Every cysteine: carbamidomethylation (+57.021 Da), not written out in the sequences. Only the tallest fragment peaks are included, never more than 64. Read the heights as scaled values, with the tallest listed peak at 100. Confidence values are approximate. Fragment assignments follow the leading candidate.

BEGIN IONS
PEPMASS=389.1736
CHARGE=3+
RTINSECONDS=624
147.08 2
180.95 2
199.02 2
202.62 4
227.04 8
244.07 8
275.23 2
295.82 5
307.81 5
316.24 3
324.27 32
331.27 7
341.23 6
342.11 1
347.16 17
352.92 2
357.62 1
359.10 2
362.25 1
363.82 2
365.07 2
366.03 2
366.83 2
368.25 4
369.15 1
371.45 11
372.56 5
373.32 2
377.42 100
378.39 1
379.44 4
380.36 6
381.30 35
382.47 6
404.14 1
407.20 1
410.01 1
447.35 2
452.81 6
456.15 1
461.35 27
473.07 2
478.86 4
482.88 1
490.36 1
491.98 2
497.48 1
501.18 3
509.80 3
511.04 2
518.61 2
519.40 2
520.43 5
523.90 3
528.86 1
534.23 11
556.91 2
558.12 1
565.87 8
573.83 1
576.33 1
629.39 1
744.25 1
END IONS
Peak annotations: 381.30 is y6 2+; 324.27 is y5 2+; 461.35 is y7 2+; 227.04 is b2-H2O; 295.82 is y4 2+
Ranking:
  EDCNGWTRK (confidence 99%)
Modifications: only the fixed ones; Elemental formula: C47H72N16O17S; Calculated monoisotopic mass: 1164.4982 Da; Error: +0.7 ppm; Bonds covered: 4 of 8; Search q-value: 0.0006; Protein's organism: Bacillus subtilis; Observed mass: 1164.499 Da; Order not fixed by the main ion series: E1-D2, W6-K9

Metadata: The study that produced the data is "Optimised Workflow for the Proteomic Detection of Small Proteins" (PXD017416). Sample: Bacillus subtilis subsp. subtilis str. 168. The sample: strain: 168 trp+; material: cells (intracellular proteins); extract: Lys-C digest; method: LTQ Orbitrap Elite, CID. Spectra were acquired by CID fragmentation. Fragment masses are of low resolution, good to about 0.5 m/z.